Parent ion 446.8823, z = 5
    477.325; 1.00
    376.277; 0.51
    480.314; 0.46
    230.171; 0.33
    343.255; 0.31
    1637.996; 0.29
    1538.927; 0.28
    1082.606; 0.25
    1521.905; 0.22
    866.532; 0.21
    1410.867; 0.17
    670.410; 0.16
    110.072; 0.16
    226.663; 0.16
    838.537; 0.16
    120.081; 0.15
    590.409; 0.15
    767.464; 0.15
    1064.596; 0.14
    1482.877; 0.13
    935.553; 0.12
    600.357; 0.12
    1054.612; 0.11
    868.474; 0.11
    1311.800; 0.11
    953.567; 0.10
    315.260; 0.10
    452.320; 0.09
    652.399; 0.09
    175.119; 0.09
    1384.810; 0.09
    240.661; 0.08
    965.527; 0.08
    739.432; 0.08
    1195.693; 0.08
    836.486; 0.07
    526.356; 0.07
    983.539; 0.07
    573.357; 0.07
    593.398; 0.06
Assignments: 175.12 = y1 +R | 1311.80 = y6 | 1410.87 = y7 +V | 1538.93 = y8 +Q | 1638.00 = y9 +V | 343.26 = b1 +(tmt)-L | 480.31 = b2 +H | 240.66 = b2²⁺ | 593.40 = b3 +I | 1521.91 = y8-NH3 | 315.26 = a1 | 452.32 = a2 | 110.07 = imm(H) | 230.17 = intact tag
Possible peptides:
#1 (tmt)-LHIVQVVC(cam)K(tmt)K(tmt)YR	0.99
Theoretical neutral mass: 2229.3752 Da
Matched intensity: 38%
Bond coverage: 7 of 11
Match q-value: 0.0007
Source protein: Chloride intracellular channel protein 1 (CLIC1, O00299)
Organism: Homo sapiens
Residues whose order the peaks leave open: V7-Y11

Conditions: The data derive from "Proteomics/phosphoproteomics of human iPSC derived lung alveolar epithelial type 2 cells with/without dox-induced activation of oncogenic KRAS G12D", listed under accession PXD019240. Material from Homo sapiens was analysed. Conditions of this sample: strain: iPSC line with NKX2-1 GFP and SFTPC tdTomato reporters; material: iPSC-derived alveolar epithelial type 2 cells; genotype: doxycycline-inducible KRAS G12D in AAVS1; extract: whole proteome; tmt mix: doxycycline vs vehicle. The enzyme used for digestion was trypsin. Tandem mass spectra were obtained on Q Exactive HF-X. Fragment peaks have been charge-reduced to 1+ wherever their charge could be determined.